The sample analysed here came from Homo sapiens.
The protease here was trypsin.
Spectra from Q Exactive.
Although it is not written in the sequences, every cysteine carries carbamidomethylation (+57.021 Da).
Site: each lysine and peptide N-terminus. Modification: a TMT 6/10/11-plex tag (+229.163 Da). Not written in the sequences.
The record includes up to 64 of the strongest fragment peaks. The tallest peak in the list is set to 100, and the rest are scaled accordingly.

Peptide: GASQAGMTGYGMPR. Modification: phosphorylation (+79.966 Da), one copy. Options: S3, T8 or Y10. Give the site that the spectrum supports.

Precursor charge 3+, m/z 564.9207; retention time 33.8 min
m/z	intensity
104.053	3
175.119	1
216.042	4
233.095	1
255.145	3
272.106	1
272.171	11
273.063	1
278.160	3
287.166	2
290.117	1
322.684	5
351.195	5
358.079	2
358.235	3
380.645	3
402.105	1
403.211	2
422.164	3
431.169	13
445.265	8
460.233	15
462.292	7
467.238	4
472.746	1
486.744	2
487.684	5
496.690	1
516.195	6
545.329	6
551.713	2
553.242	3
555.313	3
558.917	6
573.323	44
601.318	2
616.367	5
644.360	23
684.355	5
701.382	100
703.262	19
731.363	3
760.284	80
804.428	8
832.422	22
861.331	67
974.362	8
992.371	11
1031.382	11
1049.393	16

Agreement with y6^2+ at 380.645, y5 at 703.262 and y6 at 760.284 is found for Y10 but not for T8. Putting the modification on Y10 matches b6 at 701.382, y6 at 760.284 and y7 at 861.331; putting it on S3 does not. The modified residue is Y10: GASQAGMTGY(ph)GMPR.

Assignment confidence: almost certain, 99%
Fragment assignments:
mz,ion
175.119,y1
272.171,y2
403.211,y3
460.233,y4
703.262,y5
760.284,y6
380.645,y6^2+
861.331,y7
431.169,y7^2+
992.371,y8
496.690,y8^2+
1049.393,y9
445.265,b3
573.323,b4
644.360,b5
701.382,b6
832.422,b7
255.145,y2-NH3
422.164,y7-H2O^2+
974.362,y8-H2O
487.684,y8-H2O^2+
1031.382,y9-H2O
516.195,y9-H2O^2+
551.713,y10-H2O^2+
555.313,b4-H2O
684.355,b6-NH3
804.428,a7
558.917,p-H2O^3+
233.095,int MT
272.106,int GMT-H2O
290.117,int GMT
358.079,int GY(ph)G
402.105,int TGY(ph)
104.053,imm M
216.042,imm Y(ph)